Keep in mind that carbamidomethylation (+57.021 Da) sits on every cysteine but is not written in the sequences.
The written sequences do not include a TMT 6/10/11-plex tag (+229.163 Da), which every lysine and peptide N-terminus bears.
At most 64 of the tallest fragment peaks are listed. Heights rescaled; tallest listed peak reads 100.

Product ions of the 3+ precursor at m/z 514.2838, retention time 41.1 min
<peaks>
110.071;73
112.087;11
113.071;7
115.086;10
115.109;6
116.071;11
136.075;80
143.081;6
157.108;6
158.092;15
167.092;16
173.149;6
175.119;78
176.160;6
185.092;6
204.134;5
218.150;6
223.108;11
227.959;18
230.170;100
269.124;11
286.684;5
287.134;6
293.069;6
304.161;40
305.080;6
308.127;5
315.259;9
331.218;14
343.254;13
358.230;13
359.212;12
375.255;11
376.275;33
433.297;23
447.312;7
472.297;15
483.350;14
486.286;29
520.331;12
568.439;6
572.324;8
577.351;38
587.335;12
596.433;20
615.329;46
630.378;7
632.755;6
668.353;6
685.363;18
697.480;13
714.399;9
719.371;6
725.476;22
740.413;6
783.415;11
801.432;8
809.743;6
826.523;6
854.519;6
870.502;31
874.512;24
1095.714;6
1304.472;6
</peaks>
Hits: {"QQEVSYGSGK": "99%"}
PTMs: only the fixed ones
Molecular formula: C61[13C]8H111N15[15N]2O22
Theoretical neutral mass: 1539.8299 Da
Precursor mass error: -0.2 ppm
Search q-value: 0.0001
Order not shown by the fragments: none
Fragment ions: 136.08: Y immonium, 230.17: cleaved tag, 308.13: int SYG, 358.23: b1, 376.28: y1, 433.30: y2, 486.29: b2, 520.33: y3, 577.35: y4, 587.34: a3, 615.33: b3, 714.40: b4, 740.41: y5, 783.42: b5-H2O, 801.43: b5

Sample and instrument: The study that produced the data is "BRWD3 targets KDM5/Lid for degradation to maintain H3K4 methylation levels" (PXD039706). Biological source: Drosophila melanogaster. Protease used: trypsin. Note that the data were acquired on Orbitrap Fusion with HCD fragmentation.